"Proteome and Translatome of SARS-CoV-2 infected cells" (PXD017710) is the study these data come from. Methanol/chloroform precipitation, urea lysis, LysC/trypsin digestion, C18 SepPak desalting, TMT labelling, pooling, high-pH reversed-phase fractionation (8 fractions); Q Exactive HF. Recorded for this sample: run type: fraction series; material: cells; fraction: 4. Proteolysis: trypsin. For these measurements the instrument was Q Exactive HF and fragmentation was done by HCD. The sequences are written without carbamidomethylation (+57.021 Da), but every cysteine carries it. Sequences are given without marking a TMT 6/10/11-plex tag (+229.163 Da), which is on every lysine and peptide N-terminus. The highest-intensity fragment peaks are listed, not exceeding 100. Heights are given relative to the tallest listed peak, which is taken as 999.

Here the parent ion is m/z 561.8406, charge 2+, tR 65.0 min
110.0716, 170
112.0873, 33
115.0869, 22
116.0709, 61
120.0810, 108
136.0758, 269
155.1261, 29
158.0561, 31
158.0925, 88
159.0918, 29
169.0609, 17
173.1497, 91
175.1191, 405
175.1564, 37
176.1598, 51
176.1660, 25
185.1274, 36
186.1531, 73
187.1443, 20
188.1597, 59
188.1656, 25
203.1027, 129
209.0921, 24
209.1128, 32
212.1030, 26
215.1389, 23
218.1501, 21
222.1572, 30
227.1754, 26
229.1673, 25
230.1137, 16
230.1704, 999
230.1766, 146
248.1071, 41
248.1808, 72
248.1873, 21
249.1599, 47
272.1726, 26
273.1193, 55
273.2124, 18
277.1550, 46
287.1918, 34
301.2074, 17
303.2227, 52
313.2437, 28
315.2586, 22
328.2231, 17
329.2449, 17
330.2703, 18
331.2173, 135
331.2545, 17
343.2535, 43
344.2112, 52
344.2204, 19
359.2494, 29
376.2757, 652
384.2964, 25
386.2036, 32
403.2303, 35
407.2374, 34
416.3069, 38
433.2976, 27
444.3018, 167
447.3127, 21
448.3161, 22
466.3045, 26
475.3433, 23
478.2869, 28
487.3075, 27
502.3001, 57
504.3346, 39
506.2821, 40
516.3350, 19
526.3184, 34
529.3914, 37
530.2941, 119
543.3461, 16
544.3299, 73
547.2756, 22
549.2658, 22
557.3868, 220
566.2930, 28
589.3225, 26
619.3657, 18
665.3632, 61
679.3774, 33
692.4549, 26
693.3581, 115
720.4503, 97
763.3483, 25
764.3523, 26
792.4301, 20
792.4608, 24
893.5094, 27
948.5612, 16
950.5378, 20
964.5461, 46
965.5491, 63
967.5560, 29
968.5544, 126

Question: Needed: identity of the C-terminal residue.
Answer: R, arginine.

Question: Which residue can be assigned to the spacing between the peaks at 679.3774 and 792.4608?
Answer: The residue mass of leucine or isoleucine (L/I) is 113.0841, which matches the gap of 113.0834.

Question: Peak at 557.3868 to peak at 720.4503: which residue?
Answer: The two peaks differ by 163.0635; this matches tyrosine (Y), residue mass 163.0633.

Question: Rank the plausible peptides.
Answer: TIIYLDR (prob. 95%)

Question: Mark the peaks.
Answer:
m/z 112.0873: Imm-R-NH3
m/z 136.0758: Imm-Y
m/z 158.0925: y1-NH3+
m/z 175.1191: y1+
m/z 230.1704: whole tag
m/z 273.1193: y2-NH3+
m/z 303.2227: a1+
m/z 331.2173: b1+
m/z 386.2036: y3-NH3+
m/z 403.2303: y3+
m/z 416.3069: a2+
m/z 444.3018: b2+
m/z 529.3914: a3+
m/z 549.2658: y4-NH3+
m/z 557.3868: b3+
m/z 566.2930: y4+
m/z 679.3774: y5+
m/z 692.4549: a4+
m/z 720.4503: b4+
m/z 792.4608: y6+
m/z 948.5612: b6+

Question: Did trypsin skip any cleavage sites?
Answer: Zero.

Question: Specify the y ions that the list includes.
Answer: y1, y3, y4, y5 and y6.